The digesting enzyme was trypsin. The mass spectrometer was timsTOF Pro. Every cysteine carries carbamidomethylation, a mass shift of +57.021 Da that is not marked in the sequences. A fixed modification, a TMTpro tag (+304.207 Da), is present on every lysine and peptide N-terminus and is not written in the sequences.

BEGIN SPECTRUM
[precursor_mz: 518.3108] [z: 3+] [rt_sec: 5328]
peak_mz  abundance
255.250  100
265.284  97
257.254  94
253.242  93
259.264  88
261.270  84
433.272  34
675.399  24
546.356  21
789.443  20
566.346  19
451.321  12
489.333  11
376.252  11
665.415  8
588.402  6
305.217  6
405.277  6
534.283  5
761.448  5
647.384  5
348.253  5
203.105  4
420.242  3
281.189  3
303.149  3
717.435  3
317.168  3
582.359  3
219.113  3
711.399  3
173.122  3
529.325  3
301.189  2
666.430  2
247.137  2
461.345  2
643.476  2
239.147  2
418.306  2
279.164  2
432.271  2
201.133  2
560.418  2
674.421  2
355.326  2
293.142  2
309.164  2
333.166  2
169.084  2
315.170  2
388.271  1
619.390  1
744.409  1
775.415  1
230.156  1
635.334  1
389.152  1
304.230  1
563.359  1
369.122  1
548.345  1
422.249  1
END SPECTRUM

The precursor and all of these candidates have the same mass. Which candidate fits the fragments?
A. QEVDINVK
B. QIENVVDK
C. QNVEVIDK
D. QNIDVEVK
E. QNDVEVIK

B
Matches among the b and y ions: 2 for A, 7 for B, 4 for C, 3 for D and 2 for E.

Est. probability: 99%
Ions assigned:
405.28 → a1
433.27 → b1
451.32 → y1
529.33 → b2-NH3
546.36 → b2
566.35 → y2
665.42 → y3
675.40 → b3
761.45 → a4
789.44 → b4